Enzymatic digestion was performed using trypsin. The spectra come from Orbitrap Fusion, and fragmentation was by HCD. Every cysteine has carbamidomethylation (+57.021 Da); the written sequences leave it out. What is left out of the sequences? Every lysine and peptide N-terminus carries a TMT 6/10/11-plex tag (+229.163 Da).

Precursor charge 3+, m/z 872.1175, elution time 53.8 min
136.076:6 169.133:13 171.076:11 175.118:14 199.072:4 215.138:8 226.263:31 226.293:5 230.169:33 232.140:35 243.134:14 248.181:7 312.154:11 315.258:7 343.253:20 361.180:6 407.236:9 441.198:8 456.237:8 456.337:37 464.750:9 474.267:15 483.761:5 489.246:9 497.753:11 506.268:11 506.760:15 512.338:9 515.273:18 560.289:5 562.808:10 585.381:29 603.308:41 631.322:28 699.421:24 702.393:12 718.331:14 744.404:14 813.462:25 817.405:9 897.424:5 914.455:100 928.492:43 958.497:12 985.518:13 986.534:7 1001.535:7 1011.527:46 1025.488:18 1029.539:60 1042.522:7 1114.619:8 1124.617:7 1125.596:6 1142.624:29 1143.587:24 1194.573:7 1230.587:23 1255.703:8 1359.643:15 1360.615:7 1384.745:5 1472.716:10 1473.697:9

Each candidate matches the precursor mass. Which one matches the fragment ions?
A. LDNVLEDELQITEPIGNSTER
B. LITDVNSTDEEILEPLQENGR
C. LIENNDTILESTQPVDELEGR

C: LIENNDTILESTQPVDELEGR. b and y ions matched to peaks: 2 for A, 4 for B and 22 for C.

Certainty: confident
Peak annotations:
- y1, 175.12
- int(TI), 215.14
- whole tag, 230.17
- y2, 232.14
- int(IE), 243.13
- int(PVD), 312.15
- a1, 315.26
- b1, 343.25
- y3, 361.18
- int(PVDE), 441.20
- b2, 456.34
- y4, 474.27
- b3, 585.38
- y5, 603.31
- b4, 699.42
- y6, 718.33
- b5, 813.46
- y7, 817.41
- y8-NH3, 897.42
- y8, 914.46
- b6, 928.49
- b7-H2O, 1011.53
- y9-NH3, 1025.49
- b7, 1029.54
- y9, 1042.52
- b8-H2O, 1124.62
- b8-NH3, 1125.60
- b8, 1142.62
- y11, 1230.59
- b9, 1255.70
- y12, 1359.64
- b10, 1384.75
- y13, 1472.72